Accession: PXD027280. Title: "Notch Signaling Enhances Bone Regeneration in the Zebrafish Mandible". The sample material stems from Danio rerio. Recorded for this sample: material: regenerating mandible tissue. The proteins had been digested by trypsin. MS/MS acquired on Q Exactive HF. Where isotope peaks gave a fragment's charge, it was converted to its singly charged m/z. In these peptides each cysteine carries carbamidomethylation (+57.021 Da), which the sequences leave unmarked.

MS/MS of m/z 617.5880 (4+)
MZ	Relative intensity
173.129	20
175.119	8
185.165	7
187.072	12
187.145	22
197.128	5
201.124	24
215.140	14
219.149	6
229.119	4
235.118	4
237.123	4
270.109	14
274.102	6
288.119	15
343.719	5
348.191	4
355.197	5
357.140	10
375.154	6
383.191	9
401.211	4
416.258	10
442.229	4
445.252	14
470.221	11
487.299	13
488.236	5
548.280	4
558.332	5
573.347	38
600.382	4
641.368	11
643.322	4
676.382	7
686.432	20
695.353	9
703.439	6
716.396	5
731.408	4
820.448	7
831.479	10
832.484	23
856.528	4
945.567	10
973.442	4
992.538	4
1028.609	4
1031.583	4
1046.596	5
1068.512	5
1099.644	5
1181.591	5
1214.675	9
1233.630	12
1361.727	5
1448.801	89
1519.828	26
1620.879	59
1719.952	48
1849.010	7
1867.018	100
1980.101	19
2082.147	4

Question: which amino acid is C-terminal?
That is lysine (K).

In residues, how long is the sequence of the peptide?
A total of 24 residues.

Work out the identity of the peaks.
* 573.35 = y5
* 686.43 = y6 +I
* 343.72 = y6(2+)
* 856.53 = y8 +GI
* 1028.61 = y10 +TA
* 1099.64 = y11 +A
* 1214.68 = y12 +D
* 676.38 = y13(2+) +H
* 1448.80 = y14 +P
* 1519.83 = y15 +A
* 1620.88 = y16 +T
* 1719.95 = y17 +V
* 1867.02 = y18 +F
* 1980.10 = y19 +I
* 201.12 = b2 +IS
* 488.24 = b5 +GET
* 716.40 = y14-NH3(2+)
* 1849.01 = y18-H2O
* 470.22 = b5-H2O
* 173.13 = a2
* 187.07 = internal GE
* 187.15 = internal TI-CO
* 197.13 = internal TI-H2O
* 215.14 = internal TI
* 235.12 = internal PH
* 270.11 = internal GET-H2O
* 274.10 = internal SGE
* 288.12 = internal GET
* 348.19 = internal FVT
* 375.15 = internal SGET

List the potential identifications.
- ISGETIFVTAPHDATAGIIGVNRK [99%]

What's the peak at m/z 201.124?
m/z 201.124 is assigned as b2, that is, the first 2 residues (IS), charge 1+.

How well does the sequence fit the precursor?
The theoretical value, m/z 617.5880, yields a relative error of -0.1 ppm.

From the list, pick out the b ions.
b2 and b5.

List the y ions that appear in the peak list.
y5, y6, y8, y10, y11, y12, y13, y14, y15, y16, y17, y18 and y19.